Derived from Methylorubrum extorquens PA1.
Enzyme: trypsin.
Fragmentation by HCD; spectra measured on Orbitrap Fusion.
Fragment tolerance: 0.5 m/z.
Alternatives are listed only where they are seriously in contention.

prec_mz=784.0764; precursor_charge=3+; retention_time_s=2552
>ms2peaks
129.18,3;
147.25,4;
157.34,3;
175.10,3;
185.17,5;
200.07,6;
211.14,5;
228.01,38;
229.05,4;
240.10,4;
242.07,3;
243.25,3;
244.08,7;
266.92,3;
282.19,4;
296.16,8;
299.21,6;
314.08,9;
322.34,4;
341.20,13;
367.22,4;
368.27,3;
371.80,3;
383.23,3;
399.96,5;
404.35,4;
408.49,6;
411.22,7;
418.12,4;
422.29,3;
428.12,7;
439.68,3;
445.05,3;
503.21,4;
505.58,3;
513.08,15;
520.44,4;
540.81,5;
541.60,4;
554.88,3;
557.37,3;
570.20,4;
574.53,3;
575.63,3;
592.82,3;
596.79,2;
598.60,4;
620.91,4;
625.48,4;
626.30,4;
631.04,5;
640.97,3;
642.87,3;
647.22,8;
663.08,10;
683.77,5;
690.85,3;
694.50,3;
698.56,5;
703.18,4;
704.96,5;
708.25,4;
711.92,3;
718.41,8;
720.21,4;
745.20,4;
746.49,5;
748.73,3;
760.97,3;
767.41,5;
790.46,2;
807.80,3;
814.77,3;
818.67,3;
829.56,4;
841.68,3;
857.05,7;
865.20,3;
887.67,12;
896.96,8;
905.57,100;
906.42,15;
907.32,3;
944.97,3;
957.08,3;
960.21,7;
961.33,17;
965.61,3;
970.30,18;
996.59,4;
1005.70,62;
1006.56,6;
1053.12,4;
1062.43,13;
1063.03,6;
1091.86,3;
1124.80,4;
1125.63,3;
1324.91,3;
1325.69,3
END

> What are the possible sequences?
1. LNIAEPESTAHYHGLIEATKR | high, 99%

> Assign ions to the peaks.
175.10: y1
228.01: b2
341.20: b3
404.35: y3
513.08: y9²⁺
647.22: y17³⁺
663.08: y11²⁺
767.41: b7
857.05: y15²⁺
887.67: y8
896.96: y16-NH3²⁺ or y16-H2O²⁺
905.57: y16²⁺
961.33: y17-H2O²⁺ or y17-NH3²⁺
970.30: y17²⁺
1005.70: y18²⁺
1062.43: y19²⁺

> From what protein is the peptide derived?
Gamma-glutamyltransferase (KEC54_05900, A0AAX3WKK1), residues 271 to 291; the same sequence is also encoded elsewhere (other genes: 1).

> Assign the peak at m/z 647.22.
The peak at m/z 647.22 belongs to y17³⁺, i.e. the last 17 residues (EPESTAHYHGLIEATKR), charge 3+.

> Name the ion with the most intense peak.
m/z 905.57 represents y16²⁺, namely the last 16 residues (PESTAHYHGLIEATKR), charge 2+.